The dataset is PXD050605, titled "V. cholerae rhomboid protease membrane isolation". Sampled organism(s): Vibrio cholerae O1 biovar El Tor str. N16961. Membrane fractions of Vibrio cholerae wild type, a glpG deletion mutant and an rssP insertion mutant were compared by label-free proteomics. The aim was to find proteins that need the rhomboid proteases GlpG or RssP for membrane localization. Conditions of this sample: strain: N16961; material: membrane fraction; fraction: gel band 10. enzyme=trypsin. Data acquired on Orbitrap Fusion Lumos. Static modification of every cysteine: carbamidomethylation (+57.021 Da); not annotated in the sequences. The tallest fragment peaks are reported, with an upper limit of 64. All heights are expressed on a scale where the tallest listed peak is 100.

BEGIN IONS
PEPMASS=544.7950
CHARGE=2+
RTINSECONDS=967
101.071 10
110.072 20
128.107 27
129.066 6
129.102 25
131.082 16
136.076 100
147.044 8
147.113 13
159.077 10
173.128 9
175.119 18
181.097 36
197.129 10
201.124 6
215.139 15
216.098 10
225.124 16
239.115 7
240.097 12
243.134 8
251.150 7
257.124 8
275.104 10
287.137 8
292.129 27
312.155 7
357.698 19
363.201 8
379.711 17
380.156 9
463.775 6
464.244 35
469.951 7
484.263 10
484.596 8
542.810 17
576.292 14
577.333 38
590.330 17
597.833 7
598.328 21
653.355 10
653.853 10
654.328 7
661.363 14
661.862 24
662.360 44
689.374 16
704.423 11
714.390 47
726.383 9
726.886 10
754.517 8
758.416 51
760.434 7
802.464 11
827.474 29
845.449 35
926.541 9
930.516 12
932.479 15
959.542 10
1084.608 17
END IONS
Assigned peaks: 110.072 [immonium H]; 131.082 [a2]; 136.076 [immonium Y]; 159.077 [b2]; 175.119 [y1]; 216.098 [b3]; 287.137 [b4]; 576.292 [y4]; 689.374 [y5]; 802.464 [y6]; 930.516 [y8]
Call: SAGALLTHYR - near certain, 99%
Modified residues: none; Molecular formula: C48H77N15O14; Bond coverage: 6 of 9; Protein: tRNA-modifying protein YgfZ (VC_2472, Q9KPA1); Location: 270-279; Taxon: Vibrio cholerae
Likely interfering peptide: YQQQGTVLHITSTR, charge 3, m/z 544.62; its peaks: 292.129 [b2]; 363.201 [y3]; 464.244 [y4]; 577.333 [y5]; 714.390 [y6]; 827.474 [y7]; 926.541 [y8]; 1084.608 [y10]